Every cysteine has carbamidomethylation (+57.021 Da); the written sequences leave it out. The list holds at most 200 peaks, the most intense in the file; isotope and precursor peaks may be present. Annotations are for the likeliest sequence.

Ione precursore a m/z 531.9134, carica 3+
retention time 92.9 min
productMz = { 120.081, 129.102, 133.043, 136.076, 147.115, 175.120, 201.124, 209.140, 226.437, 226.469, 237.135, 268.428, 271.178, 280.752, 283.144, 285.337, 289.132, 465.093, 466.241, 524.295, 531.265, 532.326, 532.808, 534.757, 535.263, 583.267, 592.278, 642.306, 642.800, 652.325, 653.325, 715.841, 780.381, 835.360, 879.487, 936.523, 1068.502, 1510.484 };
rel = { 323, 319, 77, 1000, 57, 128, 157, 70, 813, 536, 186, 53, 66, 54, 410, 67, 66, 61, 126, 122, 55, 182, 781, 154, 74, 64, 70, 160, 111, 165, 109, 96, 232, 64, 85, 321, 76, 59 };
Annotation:
y1 +R	175.120
y3 +YQ	466.241
y4 +W	652.325
y5 +Q	780.381
y7 +CK	1068.502
y7 2+	534.757
y9 2+ +TN	642.306
y10 2+ +F	715.841
y8-NH3 2+	583.267
a2	283.144
internal CK	289.132
imm F	120.081
imm C(cam)	133.043
imm Y	136.076
y7 2+ 13C	535.263
y4 13C	653.325
Proposed peptide: YFTNCKQWYQR 99%
Modified residues: only the fixed ones; Intensity explained: 43%; Backbone bonds with an ion: 7 of 10; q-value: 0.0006; Protein match: Transforming growth factor-beta-induced protein ig-h3 (TGFBI, Q15582); Location: 61-71; Organism: Homo sapiens

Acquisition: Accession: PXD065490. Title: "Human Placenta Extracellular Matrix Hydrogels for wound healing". Sample origin: Homo sapiens. Sample details: material: decellularized placental extracellular matrix. Digestion of the proteins employed trypsin. Source instrument: Orbitrap Exploris 480.